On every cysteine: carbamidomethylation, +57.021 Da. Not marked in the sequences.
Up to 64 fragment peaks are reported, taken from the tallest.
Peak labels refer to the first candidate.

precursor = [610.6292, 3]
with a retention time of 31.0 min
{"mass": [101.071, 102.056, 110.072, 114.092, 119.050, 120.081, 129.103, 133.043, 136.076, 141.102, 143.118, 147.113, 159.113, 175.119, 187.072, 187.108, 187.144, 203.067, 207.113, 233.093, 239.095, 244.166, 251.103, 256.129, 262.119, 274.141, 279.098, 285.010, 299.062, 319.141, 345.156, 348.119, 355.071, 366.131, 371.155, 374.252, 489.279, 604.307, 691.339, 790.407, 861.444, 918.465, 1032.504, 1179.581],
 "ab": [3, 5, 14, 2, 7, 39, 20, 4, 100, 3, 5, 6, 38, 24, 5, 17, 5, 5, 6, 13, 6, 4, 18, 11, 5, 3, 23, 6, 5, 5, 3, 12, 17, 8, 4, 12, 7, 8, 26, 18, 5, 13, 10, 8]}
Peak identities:
y1 175.119
y3 374.252
y4 489.279
y5 604.307
y6 691.339
y7 790.407
y8 861.444
y9 918.465
y10 1032.504
y11 1179.581
b2 279.098
b3 366.131
b3-H2O 348.119
a2 251.103
int(SV-CO) 159.113
int(DA) 187.072
int(SV) 187.108
int(DS) 203.067
int(SVS-H2O) 256.129
int(FN) 262.119
int(SVS) 274.141
int(FNG) 319.141
imm(F) 120.081
imm(Y) 136.076
Best candidate: YDSVSVFNGAVSDDAKR
Conf.: 0.99
Modifications: none
Calculated mass: 1828.8592 Da
Precursor error: +3.6 ppm
From protein: Procollagen C-endopeptidase enhancer (PCOLCE, F6WZ69)
Residues: 251-267
Species: Equus caballus
Neutral mass: 1828.866 Da

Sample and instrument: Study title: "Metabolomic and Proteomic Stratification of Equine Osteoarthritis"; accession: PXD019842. Organism(s): Equus caballus. Sample details: material: synovial fluid; extract: native (no depletion). The proteins were cleaved with trypsin. Source instrument: Q Exactive.